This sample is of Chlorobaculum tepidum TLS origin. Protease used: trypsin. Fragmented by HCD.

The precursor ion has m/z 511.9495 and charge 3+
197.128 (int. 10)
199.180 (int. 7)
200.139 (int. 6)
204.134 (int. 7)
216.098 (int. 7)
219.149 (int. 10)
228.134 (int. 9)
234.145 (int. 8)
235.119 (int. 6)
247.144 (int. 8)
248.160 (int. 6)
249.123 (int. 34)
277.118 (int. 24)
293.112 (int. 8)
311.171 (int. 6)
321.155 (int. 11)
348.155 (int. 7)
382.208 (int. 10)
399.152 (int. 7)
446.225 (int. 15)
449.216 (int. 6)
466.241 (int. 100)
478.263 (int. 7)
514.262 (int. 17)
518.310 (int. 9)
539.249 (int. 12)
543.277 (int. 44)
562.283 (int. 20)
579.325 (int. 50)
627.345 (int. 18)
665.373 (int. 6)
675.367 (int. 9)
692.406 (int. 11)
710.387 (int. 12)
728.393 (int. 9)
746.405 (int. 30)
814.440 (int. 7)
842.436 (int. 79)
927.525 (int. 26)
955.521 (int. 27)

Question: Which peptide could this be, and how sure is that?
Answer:
- DRLEITNLIGAYR (confidence 99%)

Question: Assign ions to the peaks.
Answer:
int(NL-CO)	200.139
int(TN)	216.098
int(NL)	228.134
b4-NH3++	249.123
y2-NH3	321.155
y4-NH3	449.216
y4	466.241
b8++	478.263
b4	514.262
y5	579.325
b5	627.345
y6	692.406
b6-H2O	710.387
b6	728.393
a7	814.440
b7	842.436
a8	927.525
b8	955.521

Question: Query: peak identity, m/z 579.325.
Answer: The ion at m/z 579.325 is y5, corresponding to the last 5 residues (IGAYR), charge 1+.

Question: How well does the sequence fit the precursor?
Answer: The m/z should be 511.9510 in theory, so the error is -2.9 ppm.